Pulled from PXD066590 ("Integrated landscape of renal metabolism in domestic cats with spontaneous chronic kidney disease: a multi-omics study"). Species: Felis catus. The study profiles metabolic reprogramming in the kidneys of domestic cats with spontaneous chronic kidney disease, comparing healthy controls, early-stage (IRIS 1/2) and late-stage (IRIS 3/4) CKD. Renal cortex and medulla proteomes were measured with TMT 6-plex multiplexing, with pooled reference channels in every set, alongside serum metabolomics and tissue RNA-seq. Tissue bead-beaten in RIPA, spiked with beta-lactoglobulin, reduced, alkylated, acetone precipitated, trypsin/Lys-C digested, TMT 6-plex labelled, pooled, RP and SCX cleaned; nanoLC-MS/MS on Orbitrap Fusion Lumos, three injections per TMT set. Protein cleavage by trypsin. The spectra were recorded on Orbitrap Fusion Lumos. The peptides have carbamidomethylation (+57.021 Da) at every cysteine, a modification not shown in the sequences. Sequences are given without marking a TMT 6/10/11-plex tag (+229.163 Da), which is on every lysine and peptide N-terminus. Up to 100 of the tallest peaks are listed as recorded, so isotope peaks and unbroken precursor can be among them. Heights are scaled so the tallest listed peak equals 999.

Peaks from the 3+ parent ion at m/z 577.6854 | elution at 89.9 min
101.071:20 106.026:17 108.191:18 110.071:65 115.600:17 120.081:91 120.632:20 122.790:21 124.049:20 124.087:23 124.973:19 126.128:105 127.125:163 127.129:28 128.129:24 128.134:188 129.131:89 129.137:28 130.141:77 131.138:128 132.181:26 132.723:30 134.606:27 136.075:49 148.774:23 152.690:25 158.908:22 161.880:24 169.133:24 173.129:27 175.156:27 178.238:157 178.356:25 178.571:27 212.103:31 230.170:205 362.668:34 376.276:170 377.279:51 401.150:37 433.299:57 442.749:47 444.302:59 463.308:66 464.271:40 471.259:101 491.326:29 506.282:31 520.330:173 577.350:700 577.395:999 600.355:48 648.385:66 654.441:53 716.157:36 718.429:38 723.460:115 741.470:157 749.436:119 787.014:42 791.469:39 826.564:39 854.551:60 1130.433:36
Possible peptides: {"ITPLSLQTQGSK": "confident"}
PTMs: only the fixed ones; Chemical formula: C71[13C]8H137N17[15N]2O23; Precursor error: -0.0 ppm; Intensity explained: 43%; Bond coverage: 9 of 11; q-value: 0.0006; Protein's organism: Felis catus; Observed mass: 1730.034 Da; Residues whose order the peaks leave open: I1-T2, P3-L4
Ions assigned: 376.28 is y1, 463.31 is y2, 520.33 is y3, 648.39 is y4, 749.44 is y5, 444.30 is b2, 654.44 is b4, 741.47 is b5, 854.55 is b6, 723.46 is b5-18, 826.56 is a6, 471.26 is internal LQTQ, 101.07 is immonium Q, 230.17 is whole tag, 126.13 is reporter ion, 127.13 is reporter ion, 127.13 is reporter ion, 128.13 is reporter ion, 128.13 is reporter ion, 129.13 is reporter ion, 129.14 is reporter ion, 130.14 is reporter ion, 131.14 is reporter ion, 377.28 is y1+i